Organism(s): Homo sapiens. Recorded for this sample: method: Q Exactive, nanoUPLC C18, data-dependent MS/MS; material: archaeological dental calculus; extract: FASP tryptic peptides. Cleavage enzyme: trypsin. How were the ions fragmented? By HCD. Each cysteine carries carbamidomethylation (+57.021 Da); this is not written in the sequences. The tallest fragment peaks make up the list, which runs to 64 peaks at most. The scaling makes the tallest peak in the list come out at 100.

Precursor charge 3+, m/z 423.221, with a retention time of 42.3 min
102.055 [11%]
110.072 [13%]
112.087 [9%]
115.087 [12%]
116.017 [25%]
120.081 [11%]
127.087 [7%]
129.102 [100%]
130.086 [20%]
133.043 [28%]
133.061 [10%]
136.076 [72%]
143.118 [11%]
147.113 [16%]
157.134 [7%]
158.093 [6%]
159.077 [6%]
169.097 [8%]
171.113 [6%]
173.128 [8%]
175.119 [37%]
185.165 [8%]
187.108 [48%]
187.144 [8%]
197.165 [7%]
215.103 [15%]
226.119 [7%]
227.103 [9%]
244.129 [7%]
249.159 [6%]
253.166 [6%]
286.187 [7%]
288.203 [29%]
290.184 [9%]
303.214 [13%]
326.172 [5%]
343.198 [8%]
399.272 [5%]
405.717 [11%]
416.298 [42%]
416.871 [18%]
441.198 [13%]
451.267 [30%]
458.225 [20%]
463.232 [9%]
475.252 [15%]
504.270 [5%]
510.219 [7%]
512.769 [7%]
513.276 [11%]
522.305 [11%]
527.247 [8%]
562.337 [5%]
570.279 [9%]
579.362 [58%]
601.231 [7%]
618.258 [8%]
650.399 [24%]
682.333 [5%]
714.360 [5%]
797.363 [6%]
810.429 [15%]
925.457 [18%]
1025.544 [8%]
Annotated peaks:
ion	m/z
y1 +K	147.113
y2 +R	303.214
y3 +L	416.298
y4 +Y	579.362
y4(2+)	290.184
y5 +A	650.399
y6 +C	810.429
y6(2+)	405.717
y7 +D	925.457
y7(2+)	463.232
y8(2+) +V	512.769
y9(2+) +D	570.279
b2 +KD	244.129
b3 +V	343.198
b4 +D	458.225
b5 +C	618.258
y1-H2O	129.102
y1-NH3	130.086
y2-NH3	286.187
y3-NH3	399.272
y4-NH3	562.337
b2-H2O	226.119
b2-NH3	227.103
b3-NH3	326.172
b4-NH3	441.198
b5-NH3	601.231
internal DV-CO	187.108
internal DV	215.103
imm R-NH3	112.087
imm C(cam)	133.043
imm Y	136.076
First choice: KDVDCAYLRK (99%)
Mods: only the fixed ones
Monoisotopic mass: 1266.6391 Da
Bonds covered: 9 of 9
Neutral mass: 1266.641 Da
Order taken from the database: none